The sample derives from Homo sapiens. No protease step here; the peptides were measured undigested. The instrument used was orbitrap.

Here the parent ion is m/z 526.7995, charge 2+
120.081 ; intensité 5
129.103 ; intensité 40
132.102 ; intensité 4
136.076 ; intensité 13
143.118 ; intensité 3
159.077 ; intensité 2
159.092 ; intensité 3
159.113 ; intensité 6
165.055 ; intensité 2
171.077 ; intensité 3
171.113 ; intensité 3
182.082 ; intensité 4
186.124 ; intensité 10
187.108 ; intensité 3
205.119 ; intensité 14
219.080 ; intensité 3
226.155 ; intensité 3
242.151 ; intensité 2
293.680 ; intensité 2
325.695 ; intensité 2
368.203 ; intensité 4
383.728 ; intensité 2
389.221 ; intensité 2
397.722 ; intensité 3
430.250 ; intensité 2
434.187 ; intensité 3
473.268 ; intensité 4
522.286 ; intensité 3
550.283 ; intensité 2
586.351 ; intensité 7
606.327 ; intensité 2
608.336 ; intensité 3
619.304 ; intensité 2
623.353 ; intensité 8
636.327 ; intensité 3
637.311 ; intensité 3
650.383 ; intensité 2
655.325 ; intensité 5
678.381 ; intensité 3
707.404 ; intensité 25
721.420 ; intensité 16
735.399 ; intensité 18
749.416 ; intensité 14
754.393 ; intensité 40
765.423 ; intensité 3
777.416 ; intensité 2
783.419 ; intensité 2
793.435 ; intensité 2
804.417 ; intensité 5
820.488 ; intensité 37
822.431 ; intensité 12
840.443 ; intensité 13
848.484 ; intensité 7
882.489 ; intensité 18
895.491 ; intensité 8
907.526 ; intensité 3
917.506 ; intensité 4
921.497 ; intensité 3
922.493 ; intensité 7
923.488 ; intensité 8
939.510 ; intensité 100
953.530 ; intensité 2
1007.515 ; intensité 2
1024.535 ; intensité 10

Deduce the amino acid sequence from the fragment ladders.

Neutral precursor mass: 1051.584 Da, from m/z 526.7995 at charge 2+.

y ladder, read from the C-terminal end, beginning with water plus a proton (19.018):
y2 205.119: +186.101 = a gap that may be S + V (this step gives no order)
y? 623.353: +418.234 = a gap of unknown composition
y? 754.393: +131.040 = M
y? 882.489: +128.096 = K
y? 939.510: +57.021 = G
The gap from the last y ion to the whole peptide (MH+) is 113.08, which corresponds to L/I

In the b series, reading runs from the N-terminus and begins at a proton (1.007):
b2 171.113: +170.106 = a gap that may be A + V, or G + L/I (this step gives no order)
b4 430.250: +259.137 = a gap that may be K + M (this step gives no order)
b5 586.351: +156.101 = R
b6 749.416: +163.065 = Y
b7 848.484: +99.068 = V
MH+ less water exceeds the last b ion by 186.10, corresponding to a gap that may be W, or S + V (this step gives no order)

From these steps alone: LGKMRYV{186.101}. L is written for L/I.

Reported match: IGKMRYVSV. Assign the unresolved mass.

186.101: SV, 186.100 by calculation
Its calculated mass is 1051.585 Da, and the precursor gives 1051.584.

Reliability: very strong
Ion assignments: 939.510 = y8, 754.393 = y6, 820.488 = a7, 882.489 = y7, 721.420 = a6, 205.119 = y2, 749.416 = b6, 136.076 = imm Y, 186.124 = internal-GK, 623.353 = y5, 848.484 = b7, 586.351 = b5, 473.268 = internal-GKMR, 917.506 = b8-H2O, 171.113 = b2, 187.108 = y2-H2O, 143.118 = a2, 921.497 = y8-H2O, 550.283 = internal-MRYV, 293.680 = b5++, 430.250 = b4, 606.327 = y5-NH3